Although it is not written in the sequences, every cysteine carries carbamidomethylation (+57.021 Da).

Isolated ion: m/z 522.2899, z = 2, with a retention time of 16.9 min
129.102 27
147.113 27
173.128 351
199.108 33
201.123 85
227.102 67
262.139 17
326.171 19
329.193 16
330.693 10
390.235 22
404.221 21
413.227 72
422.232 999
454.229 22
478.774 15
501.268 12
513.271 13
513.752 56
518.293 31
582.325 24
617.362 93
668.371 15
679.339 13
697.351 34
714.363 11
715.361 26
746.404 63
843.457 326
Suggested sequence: SLPEVQKDK
P(correct): 99%
Formula: C45H78N12O16
Theoretical neutral mass: 1042.5659 Da
Precursor mass error: -0.6 ppm
Matched intensity: 93%
Bond coverage: 8 of 8
Neutral mass: 1042.565 Da
Ion assignments:
129.102	y(1)-18
147.113	y(1)
173.128	a(2)
199.108	int(PE-28)
201.123	b(2)
227.102	int(PE)
262.139	y(2)
326.171	int(PEV)
390.235	y(3)
413.227	y(7)-18^2
422.232	y(7)^2
454.229	int(PEVQ)
478.774	y(8)^2
501.268	y(4)-17
518.293	y(4)
582.325	int(PEVQK)
617.362	y(5)
697.351	int(PEVQKD)
746.404	y(6)
843.457	y(7)

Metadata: Recorded for this sample: run type: standard. The fragmentation method was HCD. Material: synthetic peptides.